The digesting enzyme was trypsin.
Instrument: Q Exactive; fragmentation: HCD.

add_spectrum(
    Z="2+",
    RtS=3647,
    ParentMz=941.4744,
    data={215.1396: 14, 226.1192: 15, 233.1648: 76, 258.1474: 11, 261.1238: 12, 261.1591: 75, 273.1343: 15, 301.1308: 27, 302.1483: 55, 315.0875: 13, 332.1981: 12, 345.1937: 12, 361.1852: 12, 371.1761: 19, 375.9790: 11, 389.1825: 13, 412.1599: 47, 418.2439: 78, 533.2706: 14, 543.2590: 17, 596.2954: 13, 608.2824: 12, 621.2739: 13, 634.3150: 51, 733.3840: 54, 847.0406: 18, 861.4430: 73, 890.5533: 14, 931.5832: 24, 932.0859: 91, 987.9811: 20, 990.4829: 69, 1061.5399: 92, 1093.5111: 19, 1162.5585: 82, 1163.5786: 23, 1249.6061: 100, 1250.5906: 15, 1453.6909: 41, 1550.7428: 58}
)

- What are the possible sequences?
  * IFAPGFSTAEQVTDVSGR: 0.99

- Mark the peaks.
  int(APG) = 226.12, a2+ = 233.16, b2+ = 261.16, y3-NH3+ = 302.15, b3+ = 332.20, int(PGFS) = 389.18, y4+ = 418.24, y5+ = 533.27, y6+ = 634.32, y7+ = 733.38, y8+ = 861.44, y9+ = 990.48, y10+ = 1061.54, y11+ = 1162.56, y12+ = 1249.61, y14+ = 1453.69, y15+ = 1550.74

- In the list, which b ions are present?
  b2 and b3.

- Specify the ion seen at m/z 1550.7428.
  The peak at m/z 1550.7428 is the ion y15+, which here means the last 15 residues (PGFSTAEQVTDVSGR), charge 1+.